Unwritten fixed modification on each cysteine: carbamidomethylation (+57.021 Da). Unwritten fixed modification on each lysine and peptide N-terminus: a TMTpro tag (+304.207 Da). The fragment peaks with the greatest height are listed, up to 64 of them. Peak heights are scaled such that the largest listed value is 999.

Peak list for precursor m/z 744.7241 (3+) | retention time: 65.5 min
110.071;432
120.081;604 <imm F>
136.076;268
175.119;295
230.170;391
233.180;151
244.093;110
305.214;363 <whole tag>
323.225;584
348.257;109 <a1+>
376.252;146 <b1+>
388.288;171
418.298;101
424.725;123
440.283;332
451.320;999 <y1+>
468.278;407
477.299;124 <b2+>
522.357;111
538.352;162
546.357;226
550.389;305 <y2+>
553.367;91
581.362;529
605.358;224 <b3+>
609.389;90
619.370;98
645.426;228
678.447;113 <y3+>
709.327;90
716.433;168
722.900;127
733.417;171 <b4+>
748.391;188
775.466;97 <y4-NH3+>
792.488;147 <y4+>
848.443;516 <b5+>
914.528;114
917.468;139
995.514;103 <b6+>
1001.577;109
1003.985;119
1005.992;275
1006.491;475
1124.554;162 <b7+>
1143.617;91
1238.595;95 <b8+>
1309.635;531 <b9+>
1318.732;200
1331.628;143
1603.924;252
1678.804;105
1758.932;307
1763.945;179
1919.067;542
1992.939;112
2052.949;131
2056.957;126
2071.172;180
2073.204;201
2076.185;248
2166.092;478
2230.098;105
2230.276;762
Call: ATQQDFENAMNQVK (confidence 99%)
Modified residues: only the fixed ones; Formula: C83[13C]14H156N22[15N]4O31S; Monoisotopic mass: 2231.1502 Da; Precursor mass error: +0.1 ppm; Matched intensity: 31%; Bond coverage: 13 of 13; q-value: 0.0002; Stretches of unproven order: none

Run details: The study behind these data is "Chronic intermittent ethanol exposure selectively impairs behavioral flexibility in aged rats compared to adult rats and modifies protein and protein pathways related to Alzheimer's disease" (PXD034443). Species of origin: Rattus norvegicus. Conditions of this sample: material: hippocampus; time: young adult (8 weeks old at start); tmt mix: ethanol gavage and water gavage rats; fraction: 24. Peptides were produced with trypsin as the protease. Data acquired on Q Exactive HF.